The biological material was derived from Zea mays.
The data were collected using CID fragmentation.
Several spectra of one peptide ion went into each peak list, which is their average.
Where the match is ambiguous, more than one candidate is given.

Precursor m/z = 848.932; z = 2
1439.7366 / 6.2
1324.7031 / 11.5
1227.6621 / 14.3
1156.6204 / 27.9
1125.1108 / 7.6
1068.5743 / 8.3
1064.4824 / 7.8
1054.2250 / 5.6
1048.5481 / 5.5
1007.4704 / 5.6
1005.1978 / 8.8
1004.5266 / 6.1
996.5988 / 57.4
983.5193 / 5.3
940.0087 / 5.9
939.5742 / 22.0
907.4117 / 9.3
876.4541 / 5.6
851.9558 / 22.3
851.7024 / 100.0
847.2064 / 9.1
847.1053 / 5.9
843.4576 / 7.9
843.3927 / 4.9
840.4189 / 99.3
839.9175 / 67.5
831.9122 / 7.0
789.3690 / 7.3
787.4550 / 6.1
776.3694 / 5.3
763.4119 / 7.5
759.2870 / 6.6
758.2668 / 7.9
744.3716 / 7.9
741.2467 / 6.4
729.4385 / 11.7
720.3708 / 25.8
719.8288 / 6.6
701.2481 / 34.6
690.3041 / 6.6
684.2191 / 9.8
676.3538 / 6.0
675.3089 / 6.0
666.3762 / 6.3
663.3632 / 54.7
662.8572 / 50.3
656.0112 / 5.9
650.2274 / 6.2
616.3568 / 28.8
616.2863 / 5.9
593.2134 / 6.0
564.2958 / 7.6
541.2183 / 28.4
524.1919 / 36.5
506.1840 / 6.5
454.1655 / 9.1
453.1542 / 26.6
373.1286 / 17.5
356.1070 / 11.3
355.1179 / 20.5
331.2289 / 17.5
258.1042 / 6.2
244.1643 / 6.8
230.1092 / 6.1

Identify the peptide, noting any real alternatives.
QEDPAC[+57.0215]GPLLDAVAIK (confidence 99%)

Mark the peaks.
331.2289  y3 +AIK
616.3568  y6 +DAV
729.4385  y7 +L
939.5742  y9 +PL
996.5988  y10 +G
1156.6204  y11 +C[+57.0215]
1227.6621  y12 +A
1324.7031  y13 +P
662.8572  y13++
1439.7366  y14 +D
720.3708  y14++
258.1042  b2 +QE
373.1286  b3 +D
541.2183  b5 +PA
701.2481  b6 +C[+57.0215]
758.2668  b7 +G
355.1179  b3-H2O
356.1070  b3-NH3
453.1542  b4-NH3
524.1919  b5-NH3
684.2191  b6-NH3
741.2467  b7-NH3
230.1092  a2
839.9175  precursor-H2O++
454.1655  b4-NH3 M+1
663.3632  y13++ M+1
840.4189  precursor-H2O++ M+1

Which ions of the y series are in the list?
y3, y6, y7, y9, y10, y11, y12, y13 and y14.

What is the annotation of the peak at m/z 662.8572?
At m/z 662.8572: y13++, corresponding to the last 13 residues (PACGPLLDAVAIK), charge 2+.